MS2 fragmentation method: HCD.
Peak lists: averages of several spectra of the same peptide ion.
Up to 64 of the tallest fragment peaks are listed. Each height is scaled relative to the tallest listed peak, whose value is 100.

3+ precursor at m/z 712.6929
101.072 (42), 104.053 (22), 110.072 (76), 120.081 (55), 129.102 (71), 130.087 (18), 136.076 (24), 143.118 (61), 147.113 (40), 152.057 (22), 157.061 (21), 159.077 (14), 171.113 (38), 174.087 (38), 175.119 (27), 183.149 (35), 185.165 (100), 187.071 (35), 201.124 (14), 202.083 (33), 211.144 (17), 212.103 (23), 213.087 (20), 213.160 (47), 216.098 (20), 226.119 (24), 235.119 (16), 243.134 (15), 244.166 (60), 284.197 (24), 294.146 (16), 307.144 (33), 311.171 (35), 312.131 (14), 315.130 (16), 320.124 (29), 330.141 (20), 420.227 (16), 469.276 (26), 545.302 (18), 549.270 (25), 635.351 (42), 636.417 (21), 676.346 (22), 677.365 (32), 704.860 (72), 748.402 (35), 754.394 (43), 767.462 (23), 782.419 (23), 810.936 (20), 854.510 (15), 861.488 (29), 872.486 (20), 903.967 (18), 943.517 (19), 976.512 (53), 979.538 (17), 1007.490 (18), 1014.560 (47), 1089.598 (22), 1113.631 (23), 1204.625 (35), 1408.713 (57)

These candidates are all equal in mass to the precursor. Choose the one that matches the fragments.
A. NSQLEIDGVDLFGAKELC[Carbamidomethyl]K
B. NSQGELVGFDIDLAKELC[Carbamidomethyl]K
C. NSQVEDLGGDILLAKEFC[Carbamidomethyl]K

NSQGELVGFDIDLAKELC[Carbamidomethyl]K, option B. Number of matched b and y ions: 9 for A, 19 for B and 5 for C.

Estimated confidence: confident
Interpreted peaks: 101.07 [immonium Q], 120.08 [immonium F], 129.10 [y1-H2O], 130.09 [y1-NH3], 147.11 [y1], 174.09 [a2], 202.08 [b2], 307.14 [y2], 312.13 [b3-H2O], 315.13 [internal QGE], 320.12 [internal GFD], 330.14 [b3], 420.23 [y3], 545.30 [y9^2+], 549.27 [y4], 676.35 [y11^2+], 677.37 [y5], 704.86 [y12^2+], 748.40 [y6], 754.39 [y13^2+], 810.94 [y14^2+], 861.49 [y7], 903.97 [y16^2+], 976.51 [y8], 1089.60 [y9], 1204.63 [y10], 1408.71 [y12]